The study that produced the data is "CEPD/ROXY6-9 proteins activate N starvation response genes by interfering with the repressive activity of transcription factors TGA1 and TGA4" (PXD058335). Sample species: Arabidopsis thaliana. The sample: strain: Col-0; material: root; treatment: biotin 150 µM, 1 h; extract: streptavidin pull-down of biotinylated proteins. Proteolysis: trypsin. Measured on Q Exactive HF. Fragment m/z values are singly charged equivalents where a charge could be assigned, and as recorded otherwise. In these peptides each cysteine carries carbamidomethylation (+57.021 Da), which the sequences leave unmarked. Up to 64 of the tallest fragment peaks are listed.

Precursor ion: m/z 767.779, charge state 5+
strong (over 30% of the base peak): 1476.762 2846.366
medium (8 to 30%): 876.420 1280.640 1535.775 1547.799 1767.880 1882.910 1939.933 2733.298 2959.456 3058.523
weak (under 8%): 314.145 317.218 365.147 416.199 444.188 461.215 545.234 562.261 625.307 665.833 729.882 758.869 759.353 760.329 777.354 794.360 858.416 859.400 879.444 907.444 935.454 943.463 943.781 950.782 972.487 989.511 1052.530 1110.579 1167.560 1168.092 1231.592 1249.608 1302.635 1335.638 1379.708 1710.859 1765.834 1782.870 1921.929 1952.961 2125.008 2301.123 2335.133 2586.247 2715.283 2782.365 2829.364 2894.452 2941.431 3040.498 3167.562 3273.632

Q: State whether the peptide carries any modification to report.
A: Yes (oxidation on M12 and deamidation on N20).

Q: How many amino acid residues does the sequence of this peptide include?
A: It contains 36 residues.

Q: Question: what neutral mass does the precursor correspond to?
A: Neutral mass: 3833.859 Da; formula: (m/z − 1.00728) × 5.

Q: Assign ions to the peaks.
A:
y3 +AVK 317.218
y9 1052.530
y10 +D 1167.560
y11 +L 1280.640
y12 +V 1379.708
y13 +P 1476.762
y14 +A 1547.799
y15 +Y 1710.859
y16 +G 1767.880
y17 +N[Deamidated] 1882.910
y18 +G 1939.933
y22 2335.133
y24 +NH 2586.247
y25 +M[Oxidation] 2733.298
y26 +I 2846.366
y27 +I 2959.456
y28 +V 3058.523
y30 +SQ 3273.632
b4 314.145
b5 +F 461.215
b6 +T 562.261
b8 +SQ 777.354
b9 +V 876.420
b10 +I 989.511
b17 1782.870
b19 +IG 1952.961
b21 +N[Deamidated]G 2125.008
y13-H2O²⁺ 729.882
y18-H2O 1921.929
y25-H2O 2715.283
y26-CH4SO 2782.365
y26-NH3 2829.364
y27-H2O 2941.431
y28-H2O 3040.498
b5-NH3 444.188
b6-NH3 545.234
b8-NH3 760.329
b9-H2O 858.416
b9-NH3 859.400
b17-NH3 1765.834

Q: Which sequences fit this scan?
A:
1. GAANFTSQVIIM[Oxidation]NHPGQIGN[Deamidated]GYAPVLDCHTSHIAVK, probability 95%